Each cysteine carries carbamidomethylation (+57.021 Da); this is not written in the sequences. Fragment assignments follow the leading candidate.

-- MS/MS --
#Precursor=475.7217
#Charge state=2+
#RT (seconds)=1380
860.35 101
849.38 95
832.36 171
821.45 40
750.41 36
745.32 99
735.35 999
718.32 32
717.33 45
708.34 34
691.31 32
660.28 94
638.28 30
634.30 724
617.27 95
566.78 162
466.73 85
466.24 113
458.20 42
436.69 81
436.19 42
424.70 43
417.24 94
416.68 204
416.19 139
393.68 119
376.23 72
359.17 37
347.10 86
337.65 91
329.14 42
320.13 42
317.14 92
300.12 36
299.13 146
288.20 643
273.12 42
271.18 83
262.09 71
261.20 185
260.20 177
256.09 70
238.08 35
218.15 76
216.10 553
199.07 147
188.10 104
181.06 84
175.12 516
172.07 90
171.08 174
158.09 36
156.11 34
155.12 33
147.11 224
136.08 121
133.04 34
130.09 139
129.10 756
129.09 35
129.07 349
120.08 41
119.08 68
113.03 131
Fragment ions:
  133.04 C(cam) immonium
  158.09 y1-NH3
  175.12 y1
  188.10 a2
  199.07 b2-NH3
  216.10 b2
  262.09 internal-TC
  271.18 y2-NH3
  288.20 y2
  299.13 b3-H2O
  300.12 b3-NH3
  317.14 b3
  347.10 internal-CGE
  359.17 y6-H2O²⁺
  416.19 y7-H2O²⁺
  416.68 y7-NH3²⁺
  417.24 y3
  617.27 y5-NH3
  634.30 y5
  717.33 y6-H2O
  718.32 y6-NH3
  735.35 y6
  832.36 y7-NH3
  849.38 y7
Matches:
#1 TNTCGELR (prob. 0.99)
Modifications: only the fixed ones | Theoretical neutral mass: 949.4287 Da | Precursor error: +0.1 ppm | Bonds covered: 6 of 7 | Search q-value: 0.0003 | Protein match: Aspartate--tRNA ligase, mitochondrial (DARS2, Q6PI48) | Residues: 51-58 | Taxon: Homo sapiens | Observed mass: 949.429 Da

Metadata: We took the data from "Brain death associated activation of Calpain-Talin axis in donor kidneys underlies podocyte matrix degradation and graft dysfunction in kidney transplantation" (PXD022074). Species sampled: Homo sapiens. Sample details: run type: fraction series; material: kidney cortex biopsy, pooled; fraction: gel slice 11. Peptides were produced with trypsin as the protease. What were the spectra measured on? Q Exactive HF.